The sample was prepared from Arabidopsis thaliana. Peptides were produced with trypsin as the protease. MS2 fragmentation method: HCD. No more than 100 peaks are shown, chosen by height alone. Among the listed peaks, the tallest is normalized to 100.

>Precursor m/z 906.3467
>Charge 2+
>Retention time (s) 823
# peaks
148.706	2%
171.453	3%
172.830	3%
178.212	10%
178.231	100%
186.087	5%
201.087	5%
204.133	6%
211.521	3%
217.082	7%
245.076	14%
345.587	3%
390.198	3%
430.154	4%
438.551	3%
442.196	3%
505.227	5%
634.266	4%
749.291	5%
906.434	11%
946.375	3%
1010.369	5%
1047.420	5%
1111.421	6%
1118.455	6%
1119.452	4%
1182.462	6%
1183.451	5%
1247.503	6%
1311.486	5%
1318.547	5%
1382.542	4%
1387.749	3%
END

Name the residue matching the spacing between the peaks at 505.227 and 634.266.
That is a gap of 129.039, so it matches glutamate (E) (residue mass 129.043).

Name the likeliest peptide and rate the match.
1) DEGQAEATNM[Oxidation]DEDADGK, probability 99%

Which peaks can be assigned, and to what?
y2+ +GK: 204.133
y4+ +AD: 390.198
y5+ +D: 505.227
y6+ +E: 634.266
y7+ +D: 749.291
y9+ +NM[Oxidation]: 1010.369
y10+ +T: 1111.421
y11+ +A: 1182.462
y12+ +E: 1311.486
y13+ +A: 1382.542
b2+ +DE: 245.076
b4+ +GQ: 430.154
y9-CH4SO+: 946.375
y10-CH4SO+: 1047.420
y11-CH4SO+: 1118.455
y12-CH4SO+: 1247.503
a2+: 217.082
y11-CH4SO+ iso1: 1119.452